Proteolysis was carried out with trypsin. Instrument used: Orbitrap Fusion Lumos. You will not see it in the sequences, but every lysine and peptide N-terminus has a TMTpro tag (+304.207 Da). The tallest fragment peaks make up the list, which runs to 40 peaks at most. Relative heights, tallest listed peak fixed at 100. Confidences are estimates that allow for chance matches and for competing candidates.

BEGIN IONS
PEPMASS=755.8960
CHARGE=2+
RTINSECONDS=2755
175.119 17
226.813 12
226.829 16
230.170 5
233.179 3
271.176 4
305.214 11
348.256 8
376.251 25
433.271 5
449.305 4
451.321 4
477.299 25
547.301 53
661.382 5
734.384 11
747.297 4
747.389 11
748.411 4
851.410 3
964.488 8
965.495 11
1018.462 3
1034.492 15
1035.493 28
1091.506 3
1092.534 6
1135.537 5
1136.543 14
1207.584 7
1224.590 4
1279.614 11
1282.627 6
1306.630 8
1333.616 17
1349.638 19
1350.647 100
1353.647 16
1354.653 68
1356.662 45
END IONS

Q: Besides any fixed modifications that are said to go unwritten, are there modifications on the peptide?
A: No reportable modification.

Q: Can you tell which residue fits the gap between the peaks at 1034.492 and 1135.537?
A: For a gap of 101.045, the match is threonine (T), with residue mass 101.048.

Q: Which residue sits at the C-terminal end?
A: Arginine, i.e. R.

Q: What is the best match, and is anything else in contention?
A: ATPSSTDQMLR
Certainty: almost certain, 99%

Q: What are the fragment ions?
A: 175.119: y1; 547.301: y4; 1034.492: y9; 1135.537: y10; 376.251: b1; 477.299: b2; 661.382: b4; 748.411: b5; 964.488: b7; 271.176: y2-NH3; 348.256: a1; 449.305: a2; 305.214: cleaved tag